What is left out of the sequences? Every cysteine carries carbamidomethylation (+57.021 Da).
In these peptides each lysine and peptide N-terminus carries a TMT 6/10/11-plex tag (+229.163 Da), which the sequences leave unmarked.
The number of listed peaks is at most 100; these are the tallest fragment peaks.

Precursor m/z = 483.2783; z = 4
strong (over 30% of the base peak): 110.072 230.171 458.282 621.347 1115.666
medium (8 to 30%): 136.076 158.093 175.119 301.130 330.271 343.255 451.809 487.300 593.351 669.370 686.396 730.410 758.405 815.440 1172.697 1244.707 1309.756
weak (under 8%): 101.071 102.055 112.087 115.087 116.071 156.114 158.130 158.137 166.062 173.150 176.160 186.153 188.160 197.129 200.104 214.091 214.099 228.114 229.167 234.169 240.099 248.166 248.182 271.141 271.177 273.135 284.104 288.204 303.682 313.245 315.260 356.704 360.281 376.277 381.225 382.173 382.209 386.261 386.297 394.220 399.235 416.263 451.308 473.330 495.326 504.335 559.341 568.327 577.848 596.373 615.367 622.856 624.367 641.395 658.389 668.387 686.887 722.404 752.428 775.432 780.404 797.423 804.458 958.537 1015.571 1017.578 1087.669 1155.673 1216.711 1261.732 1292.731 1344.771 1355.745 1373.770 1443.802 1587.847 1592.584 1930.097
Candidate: LDYHKEQAAQLR
Conf.: secure, 99%
Competing matches: none
Elemental formula: C80[13C]8H142N22[15N]2O24
Calculated monoisotopic mass: 1929.0838 Da
Intensity explained: 81%
Cleavages seen: 11 of 11
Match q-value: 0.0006
Protein match: Replication factor C subunit 3 (RFC3, P40938)
Position in protein: 16-27
Taxon: Homo sapiens
Fragment assignments:
230.171	tag ion
458.282	b(2)
110.072	imm. H
621.347	b(3)
1115.666	b(5)
1172.697	y(8)
175.119	y(1)
136.076	imm. Y
487.300	y(4)
815.440	y(7)
686.396	y(6)
730.410	a(4)
758.405	b(4)
593.351	a(3)
301.130	YH internal
1309.756	y(9)
343.255	b(1)
669.370	y(6)-NH3
1244.707	b(6)
158.093	y(1)-NH3
658.389	YHK internal
271.177	y(2)-NH3
1155.673	y(8)-NH3
101.071	imm. Q
797.423	y(7)-H2O
1216.711	a(6)
416.263	y(3)
200.104	QA internal
271.141	QAA internal
288.204	y(2)
273.135	YH-CO internal
315.260	a(1)
1292.731	y(9)-NH3
1087.669	a(5)
624.367	HKE internal
399.235	y(3)-NH3
1443.802	b(8)
615.367	KEQ internal
112.087	imm. R-NH3
752.428	HKEQ internal
686.887	b(7)++
622.856	b(6)++
1930.097	parent
102.055	imm. E
577.848	y(8)-H2O++
1587.847	y(11)
722.404	b(8)++
495.326	HK internal
1355.745	b(7)-NH3

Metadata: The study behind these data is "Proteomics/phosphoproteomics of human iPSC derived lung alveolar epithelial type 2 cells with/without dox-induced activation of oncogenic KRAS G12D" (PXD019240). Sampled organism(s): Homo sapiens. Sample details: strain: iPSC line with NKX2-1 GFP and SFTPC tdTomato reporters; material: iPSC-derived alveolar epithelial type 2 cells; genotype: doxycycline-inducible KRAS G12D in AAVS1; extract: whole proteome; tmt mix: doxycycline vs vehicle. Proteolysis was carried out with trypsin. MS/MS acquired on Q Exactive HF-X. Note that fragments of known charge are reported as if singly charged.